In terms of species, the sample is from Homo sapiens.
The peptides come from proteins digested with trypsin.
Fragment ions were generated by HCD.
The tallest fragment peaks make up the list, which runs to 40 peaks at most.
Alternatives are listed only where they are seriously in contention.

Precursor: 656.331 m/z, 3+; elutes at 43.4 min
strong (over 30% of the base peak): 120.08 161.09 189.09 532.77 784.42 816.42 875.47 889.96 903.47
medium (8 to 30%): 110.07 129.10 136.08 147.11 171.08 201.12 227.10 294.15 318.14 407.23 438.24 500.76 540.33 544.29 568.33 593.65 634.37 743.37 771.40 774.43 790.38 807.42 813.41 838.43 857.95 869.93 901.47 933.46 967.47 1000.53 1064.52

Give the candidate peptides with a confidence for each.
TSFPGRGSIPEFFHIM[+15.9949]K
Match confidence: near certain, 99%

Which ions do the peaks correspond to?
y14++	816.42
F immonium	120.08
y8++	532.77
y14-CH4SO++	784.42
b9+	903.47
b2+	189.09
y15++	889.96
a2+	161.09
a9+	875.47
y8+	1064.52
b8+	790.38
y16++	933.46
y1+	147.11
y2+	294.15
y6+	838.43
b10++	500.76
y1-H2O+	129.10
H immonium	110.07
y15-CH4SO++	857.95
b3-H2O+	318.14
internal SI	201.12
b2-H2O+	171.08
y4+	544.29
y14-H2O++	807.42
y16-CH4SO++	901.47
internal PE	227.10
b10+	1000.53
y3+	407.23
y7+	967.47
y6-CH4SO+	774.43

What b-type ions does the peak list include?
b2, b8, b9 and b10.

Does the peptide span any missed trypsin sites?
Missed cleavage count: 1; located after R6.

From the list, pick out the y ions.
y1, y2, y3, y4, y6, y7, y8, y14, y15 and y16.